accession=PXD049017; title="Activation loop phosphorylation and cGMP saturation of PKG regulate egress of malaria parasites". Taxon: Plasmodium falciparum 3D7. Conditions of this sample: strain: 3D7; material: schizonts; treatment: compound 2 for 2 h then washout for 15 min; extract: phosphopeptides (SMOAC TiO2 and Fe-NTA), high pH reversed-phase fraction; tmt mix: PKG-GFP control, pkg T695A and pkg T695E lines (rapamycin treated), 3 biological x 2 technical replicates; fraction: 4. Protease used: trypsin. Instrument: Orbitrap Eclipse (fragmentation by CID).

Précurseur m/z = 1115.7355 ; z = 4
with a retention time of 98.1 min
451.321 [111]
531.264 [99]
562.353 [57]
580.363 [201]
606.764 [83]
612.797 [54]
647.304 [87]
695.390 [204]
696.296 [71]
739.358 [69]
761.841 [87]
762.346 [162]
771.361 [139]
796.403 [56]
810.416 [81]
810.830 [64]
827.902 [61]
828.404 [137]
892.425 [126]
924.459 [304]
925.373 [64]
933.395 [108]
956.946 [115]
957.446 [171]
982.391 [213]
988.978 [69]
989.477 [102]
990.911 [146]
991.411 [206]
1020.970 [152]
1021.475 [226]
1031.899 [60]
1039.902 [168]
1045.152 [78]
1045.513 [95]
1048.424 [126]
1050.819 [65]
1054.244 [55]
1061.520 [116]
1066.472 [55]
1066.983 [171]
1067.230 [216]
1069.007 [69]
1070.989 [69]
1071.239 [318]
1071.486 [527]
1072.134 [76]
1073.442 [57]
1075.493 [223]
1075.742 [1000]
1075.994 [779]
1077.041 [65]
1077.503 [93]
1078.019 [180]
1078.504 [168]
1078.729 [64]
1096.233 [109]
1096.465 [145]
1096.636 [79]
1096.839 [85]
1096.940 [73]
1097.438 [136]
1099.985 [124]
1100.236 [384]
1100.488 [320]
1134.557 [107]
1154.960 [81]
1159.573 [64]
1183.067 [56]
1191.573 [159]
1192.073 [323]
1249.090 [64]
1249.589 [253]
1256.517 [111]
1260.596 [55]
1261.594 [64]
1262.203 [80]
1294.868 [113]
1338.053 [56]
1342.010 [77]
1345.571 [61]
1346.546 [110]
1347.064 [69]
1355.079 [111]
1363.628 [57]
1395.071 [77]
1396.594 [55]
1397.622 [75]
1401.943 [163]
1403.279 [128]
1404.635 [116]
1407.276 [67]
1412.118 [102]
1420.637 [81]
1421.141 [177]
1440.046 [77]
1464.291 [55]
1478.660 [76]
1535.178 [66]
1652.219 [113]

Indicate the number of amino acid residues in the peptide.
Peptide length = 32 residues.

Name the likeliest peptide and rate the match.
(tmtpro)-NM(ox)ASFNFQGSHIEEQILDDNNDNDS(ph)YHNDDEK(tmtpro)
Probability correct: 98%

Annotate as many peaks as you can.
451.32 (y1+) | 531.26 (y6++) | 562.35 (y2-H2O+) | 580.36 (y2+) | 612.80 (y7++) | 647.30 (y8-H3PO4++) | 695.39 (y3+) | 696.30 (y8++) | 761.84 (y10-H3PO4++) | 762.35 (b11-H2O++) | 771.36 (b11++) | 810.42 (y4+) | 810.83 (y10++) | 827.90 (b12++) | 892.43 (b13++) | 924.46 (y5+) | 925.37 (y12++) | 933.40 (y13-H3PO4++) | 956.95 (b14++) | 957.45 (b14++ M+1) | 982.39 (y13++) | 990.91 (y14-H3PO4++) | 991.41 (y14-H3PO4++ M+1) | 1020.97 (b15++) | 1021.48 (b15++ M+1) | 1039.90 (y14++) | 1061.52 (y6+) | 1069.01 (b16-NH3++) | 1183.07 (b18-NH3++) | 1191.57 (b18++) | 1192.07 (b18++ M+1) | 1249.09 (b19++) | 1260.60 (b8+) | 1261.59 (b8+ M+1) | 1395.07 (y20-NH3++) | 1412.12 (b22-NH3++) | 1420.64 (b22++) | 1421.14 (b22++ M+1) | 1535.18 (b24++)